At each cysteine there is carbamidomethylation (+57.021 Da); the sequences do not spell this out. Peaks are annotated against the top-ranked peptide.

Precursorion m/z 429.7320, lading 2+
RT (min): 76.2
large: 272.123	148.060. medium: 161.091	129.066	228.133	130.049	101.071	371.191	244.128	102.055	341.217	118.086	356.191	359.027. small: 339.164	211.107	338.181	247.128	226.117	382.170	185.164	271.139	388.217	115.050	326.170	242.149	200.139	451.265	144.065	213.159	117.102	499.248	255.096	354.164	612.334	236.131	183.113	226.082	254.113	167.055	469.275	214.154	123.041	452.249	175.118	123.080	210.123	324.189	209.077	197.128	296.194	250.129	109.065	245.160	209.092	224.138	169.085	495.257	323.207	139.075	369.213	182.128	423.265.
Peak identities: y_1 = 148.060 | y_2 = 247.128 | b_2 = 242.149 | b_4 = 499.248 | b_5 = 612.334 | y_1-H2O = 130.049 | b_2-H2O = 224.138 | a_1 = 101.071 | a_2 = 214.154 | int IQE = 371.191 | immonium E = 102.055
First choice: QIQELVE [0.70] or QIEQLVE [0.15]

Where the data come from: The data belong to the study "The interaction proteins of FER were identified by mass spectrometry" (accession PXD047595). The sample originates from Arabidopsis thaliana. Immunoprecipitation-mass spectrometry was used to identify proteins interacting with the receptor-like kinase FERONIA in Arabidopsis, using FER-GFP transgenic plants. A control pull-down was compared with FER-GFP pull-downs at 0 h and 6 h. The proteins underwent trypsin digestion. Instrument and fragmentation method: Q Exactive Plus, HCD.